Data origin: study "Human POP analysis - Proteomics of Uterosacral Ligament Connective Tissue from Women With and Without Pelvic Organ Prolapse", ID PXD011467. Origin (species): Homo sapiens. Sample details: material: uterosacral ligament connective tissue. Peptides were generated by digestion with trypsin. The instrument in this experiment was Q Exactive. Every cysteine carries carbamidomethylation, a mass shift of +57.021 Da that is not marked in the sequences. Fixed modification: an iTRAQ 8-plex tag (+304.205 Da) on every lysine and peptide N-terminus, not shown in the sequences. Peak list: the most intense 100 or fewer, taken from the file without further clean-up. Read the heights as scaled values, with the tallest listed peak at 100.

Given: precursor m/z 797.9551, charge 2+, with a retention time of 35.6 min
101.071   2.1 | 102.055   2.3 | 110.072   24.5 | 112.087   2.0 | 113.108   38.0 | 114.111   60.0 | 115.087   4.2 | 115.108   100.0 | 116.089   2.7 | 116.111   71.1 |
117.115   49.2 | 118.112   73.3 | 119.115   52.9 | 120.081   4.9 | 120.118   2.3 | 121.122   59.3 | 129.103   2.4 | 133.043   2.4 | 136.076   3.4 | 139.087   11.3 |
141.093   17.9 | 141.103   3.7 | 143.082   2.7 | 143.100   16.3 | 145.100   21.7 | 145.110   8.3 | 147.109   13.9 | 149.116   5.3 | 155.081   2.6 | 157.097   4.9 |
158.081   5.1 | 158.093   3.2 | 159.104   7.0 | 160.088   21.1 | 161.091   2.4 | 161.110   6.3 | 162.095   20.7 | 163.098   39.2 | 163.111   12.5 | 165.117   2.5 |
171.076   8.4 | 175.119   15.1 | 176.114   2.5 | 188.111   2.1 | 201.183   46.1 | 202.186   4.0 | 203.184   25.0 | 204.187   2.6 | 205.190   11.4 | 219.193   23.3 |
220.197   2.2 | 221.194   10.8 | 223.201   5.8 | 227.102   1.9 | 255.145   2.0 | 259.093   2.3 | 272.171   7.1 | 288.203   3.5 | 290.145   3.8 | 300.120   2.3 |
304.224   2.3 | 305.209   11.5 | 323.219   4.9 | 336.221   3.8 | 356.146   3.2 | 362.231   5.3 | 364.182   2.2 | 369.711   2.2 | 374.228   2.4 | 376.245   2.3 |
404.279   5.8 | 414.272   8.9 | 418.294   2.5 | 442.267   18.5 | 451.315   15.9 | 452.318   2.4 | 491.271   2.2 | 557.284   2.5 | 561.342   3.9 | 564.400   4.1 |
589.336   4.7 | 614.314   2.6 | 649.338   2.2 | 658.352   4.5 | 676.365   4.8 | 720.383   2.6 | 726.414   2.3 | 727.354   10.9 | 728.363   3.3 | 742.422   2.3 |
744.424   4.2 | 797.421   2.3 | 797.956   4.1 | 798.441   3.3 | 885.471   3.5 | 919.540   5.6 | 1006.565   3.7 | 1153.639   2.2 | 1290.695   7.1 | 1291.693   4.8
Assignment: HFSPEELK (99%)
From protein: Alpha-crystallin B chain (CRYAB, P02511); Position in protein: 83-90; Taxon: Homo sapiens
Peak identities: y1 (451.32) | y2 (564.40) | y5 (919.54) | y6 (1006.57) | y7 (1153.64) | b1 (442.27) | b2 (589.34) | b3 (676.37) | b3-H2O (658.35) | a1 (414.27) | a2 (561.34) | precursor++ (797.96) | E immonium (102.06) | H immonium (110.07) | cleaved tag (305.21) | tag reporter (113.11) | tag reporter (114.11) | tag reporter (115.11) | tag reporter (116.11) | tag reporter (117.12) | tag reporter (118.11) | tag reporter (119.12) | tag reporter (120.12) | tag reporter (121.12) | y1 isotope (452.32)